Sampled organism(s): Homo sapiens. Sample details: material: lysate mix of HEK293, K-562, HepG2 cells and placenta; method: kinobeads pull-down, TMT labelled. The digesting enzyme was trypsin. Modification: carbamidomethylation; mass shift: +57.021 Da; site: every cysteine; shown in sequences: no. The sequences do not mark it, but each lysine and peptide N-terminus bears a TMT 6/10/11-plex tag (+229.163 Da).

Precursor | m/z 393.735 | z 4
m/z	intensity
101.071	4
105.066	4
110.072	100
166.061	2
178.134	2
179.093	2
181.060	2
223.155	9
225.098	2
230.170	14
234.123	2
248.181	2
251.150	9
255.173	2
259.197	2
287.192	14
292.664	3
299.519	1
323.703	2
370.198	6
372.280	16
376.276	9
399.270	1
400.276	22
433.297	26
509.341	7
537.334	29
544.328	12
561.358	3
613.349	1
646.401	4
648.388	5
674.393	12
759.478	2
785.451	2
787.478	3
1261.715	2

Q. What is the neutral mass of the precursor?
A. It comes to 1570.911 Da, via (m/z − 1.00728) × 4.

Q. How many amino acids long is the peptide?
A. The peptide has 10 residues.

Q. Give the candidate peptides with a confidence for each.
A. GLHHLHSQGK (99%)

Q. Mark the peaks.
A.
* 376.276 = y1
* 433.297 = y2
* 561.358 = y3
* 648.388 = y4
* 785.451 = y5
* 287.192 = b1
* 400.276 = b2
* 537.334 = b3
* 674.393 = b4
* 787.478 = b5
* 544.328 = y3-NH3
* 259.197 = a1
* 372.280 = a2
* 509.341 = a3
* 646.401 = a4
* 759.478 = a5
* 223.155 = internal LH-CO
* 225.098 = internal HS
* 251.150 = internal LH
* 101.071 = immonium Q
* 110.072 = immonium H
* 230.170 = whole tag

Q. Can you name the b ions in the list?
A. b1, b2, b3, b4 and b5.

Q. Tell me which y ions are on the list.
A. y1, y2, y3, y4 and y5.

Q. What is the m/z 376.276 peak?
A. The annotation at m/z 376.276 is y1, which stands for the last residue (K), charge 1+.

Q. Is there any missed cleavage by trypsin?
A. No, none.